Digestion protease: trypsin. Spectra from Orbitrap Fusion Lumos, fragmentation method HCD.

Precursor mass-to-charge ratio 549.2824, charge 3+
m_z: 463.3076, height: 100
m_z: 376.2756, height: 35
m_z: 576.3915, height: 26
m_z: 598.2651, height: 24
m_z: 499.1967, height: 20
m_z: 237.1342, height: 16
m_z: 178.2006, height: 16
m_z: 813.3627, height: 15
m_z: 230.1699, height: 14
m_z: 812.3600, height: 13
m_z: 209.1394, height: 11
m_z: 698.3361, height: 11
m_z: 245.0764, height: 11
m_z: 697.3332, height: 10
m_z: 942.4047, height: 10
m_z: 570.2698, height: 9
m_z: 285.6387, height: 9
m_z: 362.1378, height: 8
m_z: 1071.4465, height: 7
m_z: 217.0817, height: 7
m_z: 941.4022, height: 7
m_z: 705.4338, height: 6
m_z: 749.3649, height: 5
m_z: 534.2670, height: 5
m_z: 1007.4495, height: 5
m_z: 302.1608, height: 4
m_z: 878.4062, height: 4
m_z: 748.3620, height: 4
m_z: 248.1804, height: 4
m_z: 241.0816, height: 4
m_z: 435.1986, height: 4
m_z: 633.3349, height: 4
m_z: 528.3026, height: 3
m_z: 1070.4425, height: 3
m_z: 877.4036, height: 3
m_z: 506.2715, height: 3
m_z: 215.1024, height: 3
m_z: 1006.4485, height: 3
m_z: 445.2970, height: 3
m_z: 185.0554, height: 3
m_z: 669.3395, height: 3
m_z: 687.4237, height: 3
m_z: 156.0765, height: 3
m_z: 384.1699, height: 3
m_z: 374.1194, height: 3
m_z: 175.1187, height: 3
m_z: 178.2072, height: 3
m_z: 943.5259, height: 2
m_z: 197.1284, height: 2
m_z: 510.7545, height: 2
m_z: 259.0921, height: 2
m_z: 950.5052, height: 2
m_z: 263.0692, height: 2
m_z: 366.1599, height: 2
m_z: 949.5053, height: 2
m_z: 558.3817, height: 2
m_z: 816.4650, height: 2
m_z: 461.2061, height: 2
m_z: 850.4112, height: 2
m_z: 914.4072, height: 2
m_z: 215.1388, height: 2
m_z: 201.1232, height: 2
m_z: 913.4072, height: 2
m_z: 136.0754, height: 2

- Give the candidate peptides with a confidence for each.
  {"HVM(ox)DVVDEELSK(tmt)": "99%"}

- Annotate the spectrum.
  y_2+ (463.3076), y_1+ (376.2756), y_3+ (576.3915), b_5+ (598.2651), b_4+ (499.1967), b_2+ (237.1342), tag ion (230.1699), b_7+ (812.3600), a_2+ (209.1394), internal-DE (245.0764), b_6+ (697.3332), a_5+ (570.2698), internal-VM(ox)D (362.1378), internal-DE-CO (217.0817), b_8+ (941.4022), y_4+ (705.4338), b_5-CH4SO+ (534.2670), b_7-CH4SO+ (748.3620), internal-EE-H2O (241.0816), b_4-CH4SO+ (435.1986), b_6-CH4SO+ (633.3349), b_9+ (1070.4425), b_8-CH4SO+ (877.4036), internal-DV (215.1024), b_9-CH4SO+ (1006.4485), y_2-H2O+ (445.2970), a_6+ (669.3395), y_4-H2O+ (687.4237), b_3+ (384.1699), internal-DEE (374.1194), internal-EE (259.0921), y_6+ iso1 (950.5052), internal-M(ox)D (263.0692), b_3-H2O+ (366.1599), y_6+ (949.5053), y_3-H2O+ (558.3817), y_5-H2O+ (816.4650), internal-VM(ox)DV (461.2061), a_8+ iso1 (914.4072), internal-LS (201.1232), a_8+ (913.4072)

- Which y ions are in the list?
  y1, y2, y3, y4 and y6.

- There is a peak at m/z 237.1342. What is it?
  The ion at m/z 237.1342 is b_2+, corresponding to the first 2 residues (HV), charge 1+.

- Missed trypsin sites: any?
  Missed sites: 0.

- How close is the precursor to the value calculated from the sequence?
  The m/z should be 549.2817 in theory, so the error is +1.3 ppm.